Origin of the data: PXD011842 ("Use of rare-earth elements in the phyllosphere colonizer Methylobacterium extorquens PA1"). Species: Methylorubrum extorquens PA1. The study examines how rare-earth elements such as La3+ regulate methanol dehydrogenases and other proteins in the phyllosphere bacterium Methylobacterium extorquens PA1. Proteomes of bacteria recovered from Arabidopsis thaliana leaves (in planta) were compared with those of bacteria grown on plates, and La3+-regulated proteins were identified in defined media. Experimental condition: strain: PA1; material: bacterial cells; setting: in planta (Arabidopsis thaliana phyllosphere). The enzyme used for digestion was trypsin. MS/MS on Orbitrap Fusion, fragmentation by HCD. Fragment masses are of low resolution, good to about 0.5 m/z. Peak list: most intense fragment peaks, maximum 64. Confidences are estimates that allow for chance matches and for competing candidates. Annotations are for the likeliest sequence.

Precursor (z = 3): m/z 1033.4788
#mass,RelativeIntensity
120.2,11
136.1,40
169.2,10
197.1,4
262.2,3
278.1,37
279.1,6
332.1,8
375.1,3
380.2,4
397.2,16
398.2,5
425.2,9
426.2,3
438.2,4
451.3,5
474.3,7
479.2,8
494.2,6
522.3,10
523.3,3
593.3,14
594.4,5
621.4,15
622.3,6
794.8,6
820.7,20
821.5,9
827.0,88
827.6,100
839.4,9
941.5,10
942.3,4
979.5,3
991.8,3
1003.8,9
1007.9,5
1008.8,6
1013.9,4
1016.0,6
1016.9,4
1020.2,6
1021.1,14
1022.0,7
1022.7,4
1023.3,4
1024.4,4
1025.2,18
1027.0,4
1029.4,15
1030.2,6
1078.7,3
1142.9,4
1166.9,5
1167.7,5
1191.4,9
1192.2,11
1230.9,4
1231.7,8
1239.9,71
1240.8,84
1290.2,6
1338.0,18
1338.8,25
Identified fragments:
m/z 120.2: imm. F
m/z 136.1: imm. Y
m/z 278.1: b3
m/z 397.2: a4
m/z 425.2: b4
m/z 494.2: a5
m/z 522.3: b5
m/z 523.3: b5 13C
m/z 593.3: a6
m/z 621.4: b6
m/z 622.3: b6 13C
m/z 820.7: y15++
m/z 827.0: y23+++
m/z 941.5: y26+++ or y17++
m/z 1021.1: y19++
m/z 1078.7: y20++
m/z 1142.9: y21++
m/z 1191.4: y22++
m/z 1239.9: y23++
m/z 1338.0: y25++
Candidate: GGYFPVPPQDSAQDMRGEMLAAMQSMGVK (fairly confident, 90%)
Mods: none; Calculated monoisotopic mass: 3097.4130 Da; Matched intensity: 47%; Organism: Methylorubrum extorquens; Residues whose order the peaks leave open: G1-Y3, S11-D14, M15-K29